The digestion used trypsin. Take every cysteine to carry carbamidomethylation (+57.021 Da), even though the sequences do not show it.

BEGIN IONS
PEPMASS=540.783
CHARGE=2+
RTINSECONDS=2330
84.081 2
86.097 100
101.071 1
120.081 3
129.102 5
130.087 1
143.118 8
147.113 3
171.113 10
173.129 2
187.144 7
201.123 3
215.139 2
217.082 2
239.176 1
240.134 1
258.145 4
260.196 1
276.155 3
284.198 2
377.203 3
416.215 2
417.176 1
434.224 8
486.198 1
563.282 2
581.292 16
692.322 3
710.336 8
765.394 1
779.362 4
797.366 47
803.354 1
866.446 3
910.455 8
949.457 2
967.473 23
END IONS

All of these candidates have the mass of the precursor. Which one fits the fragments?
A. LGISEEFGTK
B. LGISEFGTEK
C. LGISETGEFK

B.

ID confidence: firm, 99%
Peak labels:
mz,ion
86.097,Imm-L/I
797.366,y7
967.473,y9
581.292,y5
171.113,b2
710.336,y6
143.118,a2
434.224,y4
910.455,y8
129.102,y1-18
779.362,y7-18
258.145,y2-18
120.081,Imm-F
147.113,y1
201.123,int. IS
692.322,y6-18
377.203,y3
276.155,y2
84.081,Imm-K-17
563.282,y5-18
416.215,y4-18
949.457,y9-18
284.198,b3
173.129,int. IS-28
217.082,int. SE
130.087,y1-17